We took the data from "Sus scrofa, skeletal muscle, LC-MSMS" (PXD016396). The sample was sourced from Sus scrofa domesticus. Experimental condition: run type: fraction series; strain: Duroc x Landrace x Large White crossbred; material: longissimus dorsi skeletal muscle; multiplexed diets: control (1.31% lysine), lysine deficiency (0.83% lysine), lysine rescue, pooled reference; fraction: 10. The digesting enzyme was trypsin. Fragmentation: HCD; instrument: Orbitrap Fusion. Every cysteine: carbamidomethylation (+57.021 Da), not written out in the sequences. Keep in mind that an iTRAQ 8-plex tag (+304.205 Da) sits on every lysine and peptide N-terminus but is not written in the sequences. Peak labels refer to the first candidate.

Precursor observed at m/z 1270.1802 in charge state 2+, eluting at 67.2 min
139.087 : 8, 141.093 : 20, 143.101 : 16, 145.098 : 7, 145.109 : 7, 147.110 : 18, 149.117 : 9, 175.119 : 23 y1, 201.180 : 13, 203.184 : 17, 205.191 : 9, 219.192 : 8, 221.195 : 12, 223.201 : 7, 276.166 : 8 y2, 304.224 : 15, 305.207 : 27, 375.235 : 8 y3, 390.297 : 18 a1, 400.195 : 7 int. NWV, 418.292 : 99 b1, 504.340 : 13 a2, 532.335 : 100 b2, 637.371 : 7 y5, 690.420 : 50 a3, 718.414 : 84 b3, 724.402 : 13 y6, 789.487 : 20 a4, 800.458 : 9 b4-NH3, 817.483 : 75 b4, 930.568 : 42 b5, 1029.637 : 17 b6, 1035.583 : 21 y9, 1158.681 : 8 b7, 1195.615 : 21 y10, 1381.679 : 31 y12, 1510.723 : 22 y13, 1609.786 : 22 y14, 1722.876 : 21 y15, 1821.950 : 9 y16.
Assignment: LNWVIVEGECPTLSYVVTR - 0.99
Formula: C108[13C]7H183N28[15N]O33S
Share of listed intensity explained: 79%
Bond coverage: 14 of 18
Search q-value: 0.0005
Measured neutral mass: 2538.346 Da
Residues the ladder does not order: G8-E9, P11-L13, Y15-V16